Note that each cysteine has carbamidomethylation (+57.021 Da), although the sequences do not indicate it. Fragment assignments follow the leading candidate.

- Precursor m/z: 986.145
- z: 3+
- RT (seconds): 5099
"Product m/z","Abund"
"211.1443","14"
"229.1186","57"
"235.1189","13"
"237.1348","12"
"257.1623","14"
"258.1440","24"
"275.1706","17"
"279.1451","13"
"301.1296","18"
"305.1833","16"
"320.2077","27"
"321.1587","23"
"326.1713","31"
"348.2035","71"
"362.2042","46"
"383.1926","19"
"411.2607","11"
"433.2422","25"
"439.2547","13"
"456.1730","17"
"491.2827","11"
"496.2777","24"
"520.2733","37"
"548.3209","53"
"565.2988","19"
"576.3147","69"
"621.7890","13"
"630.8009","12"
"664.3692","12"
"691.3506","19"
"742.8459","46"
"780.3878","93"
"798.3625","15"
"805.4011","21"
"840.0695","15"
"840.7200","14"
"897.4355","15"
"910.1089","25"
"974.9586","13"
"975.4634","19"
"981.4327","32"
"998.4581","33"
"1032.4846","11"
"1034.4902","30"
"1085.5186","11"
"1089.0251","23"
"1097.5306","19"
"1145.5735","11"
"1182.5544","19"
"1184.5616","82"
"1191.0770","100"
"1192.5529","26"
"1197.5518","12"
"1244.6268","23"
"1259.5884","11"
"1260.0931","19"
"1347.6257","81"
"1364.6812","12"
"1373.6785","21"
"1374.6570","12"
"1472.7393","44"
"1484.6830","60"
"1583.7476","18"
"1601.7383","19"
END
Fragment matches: y2 275.1706; y3 362.2042; y4 433.2422; y5 520.2733; y7 780.3878; y8 998.4581; y9 1097.5306; y10 1184.5616; y11 1347.6257; y12 1484.6830; y12^2 742.8459; y13 1583.7476; y21^2 1259.5884; y23^3 910.1089; b2 229.1186; b3 326.1713; b4 439.2547; b5 576.3147; b11^2 630.8009; b12 1373.6785; b13 1472.7393; b14^2 805.4011; b18^2 1089.0251; y2-H2O 257.1623; y2-NH3 258.1440; y8-NH3 981.4327; y20-NH3^2 1182.5544; b11-H2O^2 621.7890; a4 411.2607; a5 548.3209; internal-PL 211.1443; internal-HP 235.1189; internal-VH 237.1348; internal-HY 301.1296; internal-PLH 348.2035; internal-PDQD 456.1730; y21^2 isotope 1260.0931
What it could be:
#1 VEPLHPDQDQTLVHYSVW(+31.99)PYSASQK: strong
PTMs: dioxidation on W18
Molecular formula: C133H194N34O43
Intensity explained: 69%
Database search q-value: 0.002
Observed mass: 2955.413 Da
Order taken from the database: V1-E2, P6-T11, P19-Y20, Q24-K25

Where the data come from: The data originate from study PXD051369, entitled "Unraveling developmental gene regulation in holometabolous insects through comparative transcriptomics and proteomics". The biological source of the sample is Bombyx mori. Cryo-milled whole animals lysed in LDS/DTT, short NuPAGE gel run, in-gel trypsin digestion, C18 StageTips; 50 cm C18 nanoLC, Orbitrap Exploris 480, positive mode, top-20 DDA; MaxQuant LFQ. Sample details: material: whole animal; time: egg, freshly laid (white); stage: egg. enzyme=trypsin. Which instrument and fragmentation? Orbitrap Exploris 480 and HCD.